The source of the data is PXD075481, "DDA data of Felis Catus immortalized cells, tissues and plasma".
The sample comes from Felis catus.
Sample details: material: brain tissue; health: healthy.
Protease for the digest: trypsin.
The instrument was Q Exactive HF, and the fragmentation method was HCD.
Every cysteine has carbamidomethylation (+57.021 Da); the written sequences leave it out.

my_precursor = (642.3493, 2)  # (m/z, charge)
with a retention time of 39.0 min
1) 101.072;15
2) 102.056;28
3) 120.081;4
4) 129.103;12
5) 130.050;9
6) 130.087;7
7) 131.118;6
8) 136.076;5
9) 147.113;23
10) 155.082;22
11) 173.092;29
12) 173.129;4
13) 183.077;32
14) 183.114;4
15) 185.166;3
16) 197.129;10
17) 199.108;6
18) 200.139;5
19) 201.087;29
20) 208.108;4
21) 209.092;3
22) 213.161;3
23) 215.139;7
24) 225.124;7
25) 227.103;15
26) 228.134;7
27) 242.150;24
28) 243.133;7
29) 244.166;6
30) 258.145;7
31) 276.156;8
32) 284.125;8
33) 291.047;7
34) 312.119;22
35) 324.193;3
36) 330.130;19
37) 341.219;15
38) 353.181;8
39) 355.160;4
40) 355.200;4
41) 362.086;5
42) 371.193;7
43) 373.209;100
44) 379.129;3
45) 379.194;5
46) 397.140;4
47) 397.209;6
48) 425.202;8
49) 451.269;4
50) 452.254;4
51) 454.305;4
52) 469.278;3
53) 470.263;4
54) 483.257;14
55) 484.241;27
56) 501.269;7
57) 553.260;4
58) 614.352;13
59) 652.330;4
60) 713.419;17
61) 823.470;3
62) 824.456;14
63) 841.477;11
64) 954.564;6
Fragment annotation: 147.11 is y(1) +K, 276.16 is y(2) +E, 373.21 is y(3) +P, 501.27 is y(4) +Q, 614.35 is y(5) +I, 713.42 is y(6) +V, 841.48 is y(7) +Q, 954.56 is y(8) +L, 201.09 is b(2) +EA, 330.13 is b(3) +E, 129.10 is y(1)-H2O, 130.09 is y(1)-NH3, 258.15 is y(2)-H2O, 355.20 is y(3)-H2O, 483.26 is y(4)-H2O, 484.24 is y(4)-NH3, 823.47 is y(7)-H2O, 824.46 is y(7)-NH3, 183.08 is b(2)-H2O, 312.12 is b(3)-H2O, 425.20 is b(4)-H2O, 553.26 is b(5)-H2O, 652.33 is b(6)-H2O, 102.06 is a(1), 173.09 is a(2), 185.17 is VI-CO internal, 199.11 is PE-CO internal, 200.14 is QV-CO internal, 209.09 is PE-H2O internal, 213.16 is VI internal, 215.14 is EL-CO internal, 225.12 is EL-H2O internal, 227.10 is PE internal, 228.13 is QV internal, 242.15 is LQ internal, 243.13 is EL internal, 341.22 is LQV internal, 353.18 is ELQ-H2O internal, 355.16 is QPE internal, 371.19 is ELQ internal, 454.31 is LQVI internal, 469.28 is QVIQ internal, 470.26 is ELQV internal, 101.07 is Q immonium
Likeliest peptide: EAELQVIQPEK
Match confidence: 0.99
Also possible: -
Chemical formula: C56H94N14O20
Monoisotopic mass: 1282.6769 Da
Mass error: +5.6 ppm
Intensity explained: 83%
Termini: one end was not made by the enzyme
Order not shown by the fragments: E1-A2